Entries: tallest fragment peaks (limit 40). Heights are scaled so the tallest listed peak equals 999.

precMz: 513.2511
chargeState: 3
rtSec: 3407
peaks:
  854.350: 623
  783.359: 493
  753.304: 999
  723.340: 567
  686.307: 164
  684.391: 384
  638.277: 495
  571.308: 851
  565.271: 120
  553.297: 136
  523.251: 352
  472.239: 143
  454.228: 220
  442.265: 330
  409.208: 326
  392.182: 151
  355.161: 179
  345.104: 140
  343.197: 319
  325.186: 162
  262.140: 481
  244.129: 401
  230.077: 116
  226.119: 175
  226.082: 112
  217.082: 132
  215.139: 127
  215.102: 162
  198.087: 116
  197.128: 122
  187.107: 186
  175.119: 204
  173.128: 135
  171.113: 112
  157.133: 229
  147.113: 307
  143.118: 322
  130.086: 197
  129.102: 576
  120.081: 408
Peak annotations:
147.113,y1 +K
262.140,y2 +D
409.208,y3 +F
523.251,y4 +N
638.277,y5 +D
753.304,y6 +D
854.350,y7 +T
244.129,b2 +KD
343.197,b3 +V
442.265,b4 +V
571.308,b5 +E
684.391,b6 +L
565.271,b10++
129.102,y1-H2O
130.086,y1-NH3
392.182,y3-NH3
226.119,b2-H2O
325.186,b3-H2O
553.297,b5-H2O
187.107,internal-DV-CO
197.128,internal-LT-H2O
215.102,internal-DV
215.139,internal-LT
217.082,internal-TD
230.077,internal-DN
345.104,internal-DDN
120.081,imm F
Best candidate: KDVVELTDDNFDK
Conf.: secure, 99%
Calculated monoisotopic mass: 1536.7308 Da
Cleavages seen: 11 of 12
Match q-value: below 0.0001

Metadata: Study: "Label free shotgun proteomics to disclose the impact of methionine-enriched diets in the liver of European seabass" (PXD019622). The sample is from Dicentrarchus labrax. Conditions of this sample: material: liver; time: 85 days of feeding. Digestion: trypsin. These spectra were measured on Q Exactive.